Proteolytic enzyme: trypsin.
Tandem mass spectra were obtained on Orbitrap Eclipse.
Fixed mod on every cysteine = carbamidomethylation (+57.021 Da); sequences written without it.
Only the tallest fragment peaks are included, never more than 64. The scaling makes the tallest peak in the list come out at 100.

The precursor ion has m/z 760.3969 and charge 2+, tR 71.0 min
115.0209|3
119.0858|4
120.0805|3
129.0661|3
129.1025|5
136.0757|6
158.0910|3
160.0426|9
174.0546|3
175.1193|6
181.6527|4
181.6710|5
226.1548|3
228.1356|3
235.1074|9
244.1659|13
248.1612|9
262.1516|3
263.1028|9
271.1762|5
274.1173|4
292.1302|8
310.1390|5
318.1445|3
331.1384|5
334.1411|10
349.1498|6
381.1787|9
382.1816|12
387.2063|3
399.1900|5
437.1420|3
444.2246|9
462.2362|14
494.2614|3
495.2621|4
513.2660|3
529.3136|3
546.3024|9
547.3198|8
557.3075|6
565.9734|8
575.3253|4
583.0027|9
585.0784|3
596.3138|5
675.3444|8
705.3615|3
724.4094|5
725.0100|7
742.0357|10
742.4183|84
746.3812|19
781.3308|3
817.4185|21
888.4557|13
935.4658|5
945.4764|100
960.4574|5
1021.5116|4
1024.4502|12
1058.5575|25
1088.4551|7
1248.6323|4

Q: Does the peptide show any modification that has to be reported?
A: Yes, the peptide has oxidation to kynurenine on W4.

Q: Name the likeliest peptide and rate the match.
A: IGTW[Trp->Kynurenin]IGAAAEGQVSR
Conf.: high
Lower-ranked matches: n/a

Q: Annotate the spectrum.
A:
ion	m/z
y1	175.12
y2	262.15
y5	546.30
y6	675.34
y7	746.38
y8	817.42
y9	888.46
y10	945.48
y11	1058.56
y12	1248.63
b4	462.24
b5	575.33
y1-17	158.09
b4-18	444.22
b5-18	557.31
a3	244.17
int. GA	129.07
int. QV	228.14
int. TW[Trp->Kynurenin]-18	274.12
int. TW[Trp->Kynurenin]	292.13
int. GTW[Trp->Kynurenin]-18	331.14
int. GTW[Trp->Kynurenin]	349.15

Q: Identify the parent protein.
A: Alkyl hydroperoxide reductase Rv2159c (Rv2159c, O06218), residues 325 to 339.

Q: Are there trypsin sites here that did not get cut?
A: No, none.